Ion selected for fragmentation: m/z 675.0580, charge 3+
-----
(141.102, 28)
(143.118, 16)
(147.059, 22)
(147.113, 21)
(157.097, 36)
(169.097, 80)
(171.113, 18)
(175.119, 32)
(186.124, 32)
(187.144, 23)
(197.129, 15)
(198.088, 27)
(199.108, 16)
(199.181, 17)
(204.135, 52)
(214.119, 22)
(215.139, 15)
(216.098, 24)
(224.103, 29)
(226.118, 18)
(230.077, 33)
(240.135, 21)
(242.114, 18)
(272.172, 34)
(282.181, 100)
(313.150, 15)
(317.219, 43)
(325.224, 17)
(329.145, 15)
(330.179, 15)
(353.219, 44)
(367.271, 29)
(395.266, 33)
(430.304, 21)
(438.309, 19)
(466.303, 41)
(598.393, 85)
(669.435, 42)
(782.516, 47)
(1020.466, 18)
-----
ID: GVSK[Carbamyl]AVDNVNTIIAPALIGK [0.40]
Neutral mass: 2022.152 Da
Peak identities: 147.113 is y1, 204.135 is y2, 317.219 is y3, 430.304 is y4, 598.393 is y6, 669.435 is y7, 782.516 is y8, 157.097 is b2, 186.124 is y2-H2O, 226.118 is b3-H2O, 240.135 is int(APA), 282.181 is int(IAP), 329.145 is int(VDN), 330.179 is int(SK[Carbamyl]A), 353.219 is int(IAPA), 395.266 is int(IIAP)

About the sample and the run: enzyme=trypsin. Fragmentation was done with HCD.